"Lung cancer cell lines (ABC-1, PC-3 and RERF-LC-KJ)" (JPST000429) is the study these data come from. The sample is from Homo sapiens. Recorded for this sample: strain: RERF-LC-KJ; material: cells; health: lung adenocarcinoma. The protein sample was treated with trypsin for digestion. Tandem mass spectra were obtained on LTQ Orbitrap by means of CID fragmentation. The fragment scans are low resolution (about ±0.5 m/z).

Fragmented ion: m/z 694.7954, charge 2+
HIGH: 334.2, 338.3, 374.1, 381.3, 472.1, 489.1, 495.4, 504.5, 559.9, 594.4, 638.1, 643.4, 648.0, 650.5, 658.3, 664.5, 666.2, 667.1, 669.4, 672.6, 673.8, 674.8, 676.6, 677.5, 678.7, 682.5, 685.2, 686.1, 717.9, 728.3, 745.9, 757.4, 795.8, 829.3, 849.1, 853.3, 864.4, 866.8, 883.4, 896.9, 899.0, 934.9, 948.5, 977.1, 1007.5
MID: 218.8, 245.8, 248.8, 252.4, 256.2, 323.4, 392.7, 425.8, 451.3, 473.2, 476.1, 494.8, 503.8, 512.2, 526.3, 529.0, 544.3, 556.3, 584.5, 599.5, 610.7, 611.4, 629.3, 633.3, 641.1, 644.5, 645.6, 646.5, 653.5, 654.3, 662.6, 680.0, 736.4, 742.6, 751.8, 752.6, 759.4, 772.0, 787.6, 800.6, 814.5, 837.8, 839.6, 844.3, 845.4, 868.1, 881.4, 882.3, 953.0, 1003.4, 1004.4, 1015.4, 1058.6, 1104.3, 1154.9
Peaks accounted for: 381.3 -> y3+, 643.4 -> y5+, 829.3 -> y7+, 1015.4 -> y9+, 374.1 -> b3+, 489.1 -> b4+, 629.3 -> b6-H2O+, 644.5 -> y5+ 13C
Putative IDs:
1. (ac)-MEADASVDM(ox)FSK	95%
Modified residues: acetylation on the N-terminus and oxidation on M9 | Theoretical neutral mass: 1387.5636 Da | Matched intensity: 12% | Cleavages seen: 5 of 11 | Protein match: Thioredoxin domain-containing protein 9 (TXNDC9, O14530) | Organism: Homo sapiens | Precursor neutral mass: 1387.576 Da | Order not shown by the fragments: M1-A3, S6-V7, D8-M9, F10-K12